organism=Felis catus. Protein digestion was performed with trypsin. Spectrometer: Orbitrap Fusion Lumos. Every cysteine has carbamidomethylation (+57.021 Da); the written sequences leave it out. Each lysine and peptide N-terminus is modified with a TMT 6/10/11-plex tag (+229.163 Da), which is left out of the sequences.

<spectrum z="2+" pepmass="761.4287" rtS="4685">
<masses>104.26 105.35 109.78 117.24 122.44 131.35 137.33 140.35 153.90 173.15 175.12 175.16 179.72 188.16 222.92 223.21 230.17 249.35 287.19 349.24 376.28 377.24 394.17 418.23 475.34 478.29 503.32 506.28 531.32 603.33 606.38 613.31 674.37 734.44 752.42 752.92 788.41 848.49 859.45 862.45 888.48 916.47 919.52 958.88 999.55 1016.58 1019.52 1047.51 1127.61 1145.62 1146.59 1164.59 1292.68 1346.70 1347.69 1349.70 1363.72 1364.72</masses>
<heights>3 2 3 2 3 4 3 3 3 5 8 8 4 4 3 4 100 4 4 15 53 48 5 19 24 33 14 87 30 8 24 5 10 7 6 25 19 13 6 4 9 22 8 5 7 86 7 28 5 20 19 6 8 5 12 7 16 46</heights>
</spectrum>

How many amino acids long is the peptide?
The peptide has 9 residues.

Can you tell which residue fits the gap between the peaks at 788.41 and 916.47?
The gap is 128.06, which matches glutamine (Q), residue mass 128.06.

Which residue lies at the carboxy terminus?
That is lysine (K).

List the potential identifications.
* FEPANQMVK (secure)

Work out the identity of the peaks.
whole tag 230.17
a(1) 349.24
y(1) 376.28
b(1) 377.24
y(2) 475.34
a(2) 478.29
b(2) 506.28
b(3) 603.33
y(3) 606.38
b(4) 674.37
y(4) 734.44
prec-H2O²⁺ 752.42
prec-NH3²⁺ 752.92
b(5) 788.41
y(5) 848.49
a(6) 888.48
b(6) 916.47
y(6) 919.52
y(7)-NH3 999.55
y(7) 1016.58
a(7) 1019.52
b(7) 1047.51
y(8)-H2O 1127.61
y(8) 1145.62
b(8) 1146.59

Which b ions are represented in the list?
b1, b2, b3, b4, b5, b6, b7 and b8.

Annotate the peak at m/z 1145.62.
At m/z 1145.62: y(8), corresponding to the last 8 residues (EPANQMVK), charge 1+.

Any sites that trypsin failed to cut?
None present.

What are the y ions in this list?
y1, y2, y3, y4, y5, y6, y7 and y8.